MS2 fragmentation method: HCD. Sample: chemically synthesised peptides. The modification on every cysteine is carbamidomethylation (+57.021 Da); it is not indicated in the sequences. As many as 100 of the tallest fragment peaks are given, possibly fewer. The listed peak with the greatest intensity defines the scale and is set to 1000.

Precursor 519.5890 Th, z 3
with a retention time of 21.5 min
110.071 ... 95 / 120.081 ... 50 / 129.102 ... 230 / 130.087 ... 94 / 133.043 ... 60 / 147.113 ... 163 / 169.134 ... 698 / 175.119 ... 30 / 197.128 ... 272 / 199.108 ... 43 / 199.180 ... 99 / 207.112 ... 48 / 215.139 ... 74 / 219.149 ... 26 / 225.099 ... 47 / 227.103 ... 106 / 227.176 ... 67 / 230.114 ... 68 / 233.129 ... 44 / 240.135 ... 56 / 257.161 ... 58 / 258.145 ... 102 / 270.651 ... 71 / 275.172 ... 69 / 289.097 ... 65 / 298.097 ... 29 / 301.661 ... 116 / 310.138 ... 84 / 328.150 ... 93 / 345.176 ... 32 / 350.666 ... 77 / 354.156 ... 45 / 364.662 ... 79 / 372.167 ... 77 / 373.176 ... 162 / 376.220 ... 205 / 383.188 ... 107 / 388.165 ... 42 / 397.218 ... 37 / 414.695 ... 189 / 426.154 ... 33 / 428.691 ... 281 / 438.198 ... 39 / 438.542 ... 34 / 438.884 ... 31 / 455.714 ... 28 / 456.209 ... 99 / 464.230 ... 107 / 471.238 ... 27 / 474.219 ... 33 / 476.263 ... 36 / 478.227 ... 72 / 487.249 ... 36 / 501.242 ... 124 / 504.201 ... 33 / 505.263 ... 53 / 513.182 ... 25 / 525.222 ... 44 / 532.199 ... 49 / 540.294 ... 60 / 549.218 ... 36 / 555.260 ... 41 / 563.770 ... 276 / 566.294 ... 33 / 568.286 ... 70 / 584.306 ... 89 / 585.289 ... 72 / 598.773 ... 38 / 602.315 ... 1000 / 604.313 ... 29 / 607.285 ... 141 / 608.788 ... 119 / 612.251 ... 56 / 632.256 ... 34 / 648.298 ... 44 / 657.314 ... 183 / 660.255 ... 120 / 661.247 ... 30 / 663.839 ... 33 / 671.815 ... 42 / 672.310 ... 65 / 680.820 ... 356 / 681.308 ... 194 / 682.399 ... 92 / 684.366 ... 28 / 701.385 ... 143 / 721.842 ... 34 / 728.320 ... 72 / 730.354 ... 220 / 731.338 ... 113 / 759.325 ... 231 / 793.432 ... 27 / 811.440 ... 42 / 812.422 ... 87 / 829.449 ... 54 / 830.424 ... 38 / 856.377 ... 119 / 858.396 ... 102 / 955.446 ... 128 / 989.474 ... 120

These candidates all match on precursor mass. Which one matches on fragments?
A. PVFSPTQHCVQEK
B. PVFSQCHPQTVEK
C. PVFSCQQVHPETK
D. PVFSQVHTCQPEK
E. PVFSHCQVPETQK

Best fit: E
The counts of b and y ions that match are 6 for A, 10 for B, 6 for C, 6 for D and 21 for E.

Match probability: 99%
Peaks accounted for:
147.11 y(1)
275.17 y(2)
376.22 y(3)
505.26 y(4)
602.32 y(5)
301.66 y(5)++
701.39 y(6)
829.45 y(7)
989.47 y(8)
563.77 y(9)++
607.29 y(10)++
680.82 y(11)++
730.35 y(12)++
197.13 b(2)
568.29 b(5)
728.32 b(6)
364.66 b(6)++
856.38 b(7)
428.69 b(7)++
955.45 b(8)
478.23 b(8)++
129.10 y(1)-H2O
130.09 y(1)-NH3
257.16 y(2)-H2O
258.15 y(2)-NH3
487.25 y(4)-H2O
584.31 y(5)-H2O
585.29 y(5)-NH3
812.42 y(7)-NH3
555.26 y(9)-NH3++
598.77 y(10)-NH3++
671.82 y(11)-H2O++
672.31 y(11)-NH3++
721.84 y(12)-NH3++
169.13 a(2)
540.29 a(5)
199.11 internal PE-CO
225.10 internal SH
227.10 internal PE
230.11 internal TQ
289.10 internal CQ
298.10 internal HC
310.14 internal PET-H2O
328.15 internal PET
354.16 internal FSH-H2O
372.17 internal FSH
388.17 internal CQV
426.15 internal HCQ
456.21 internal PETQ
471.24 internal VFSH
525.22 internal HCQV
532.20 internal FSHC
110.07 immonium H
120.08 immonium F
133.04 immonium C(cam)